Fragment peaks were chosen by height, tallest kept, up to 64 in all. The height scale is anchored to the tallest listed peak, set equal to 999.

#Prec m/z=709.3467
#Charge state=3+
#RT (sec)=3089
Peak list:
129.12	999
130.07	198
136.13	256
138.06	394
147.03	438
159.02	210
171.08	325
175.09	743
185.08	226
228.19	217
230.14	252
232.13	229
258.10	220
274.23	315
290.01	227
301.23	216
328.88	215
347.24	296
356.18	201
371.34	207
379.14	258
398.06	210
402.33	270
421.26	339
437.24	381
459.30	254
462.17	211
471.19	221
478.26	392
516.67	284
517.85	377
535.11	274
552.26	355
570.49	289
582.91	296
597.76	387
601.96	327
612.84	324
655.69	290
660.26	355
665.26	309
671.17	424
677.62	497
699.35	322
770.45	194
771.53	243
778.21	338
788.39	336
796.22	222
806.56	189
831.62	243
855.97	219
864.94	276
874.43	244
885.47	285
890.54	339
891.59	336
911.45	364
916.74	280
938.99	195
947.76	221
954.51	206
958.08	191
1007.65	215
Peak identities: y1-H2O+ = 129.12, y1+ = 147.03, y17+++ = 671.17, y4+ = 478.26, y8+ = 890.54, b6+ = 778.21, y3+ = 379.14, y2-H2O+ = 230.14, b15++ = 874.43
Candidate: DMRFEVDQSKPVSEVMTK (90%)
Modifications: none | Formula: C90H148N24O31S2 | Mass error: -0.0 ppm | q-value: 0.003 | From protein: Inosine-5'-monophosphate dehydrogenase (guaB, I7G4D6) | Location: 209-226 | Measured neutral mass: 2125.018 Da | Residues the ladder does not order: M2-V6, D7-K10, P11-E14, M16-T17

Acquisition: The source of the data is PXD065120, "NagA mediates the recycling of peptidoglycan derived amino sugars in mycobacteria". Source species: Mycolicibacterium smegmatis. Sample details: material: whole cells; medium: Middlebrook 7H9; time: mid-exponential phase (OD600 0.8); genotype: nagA deletion mutant. Enzyme used for proteolysis: trypsin. Data acquired on Orbitrap Fusion. Fragments were measured at unit resolution, so match them within 0.5 m/z.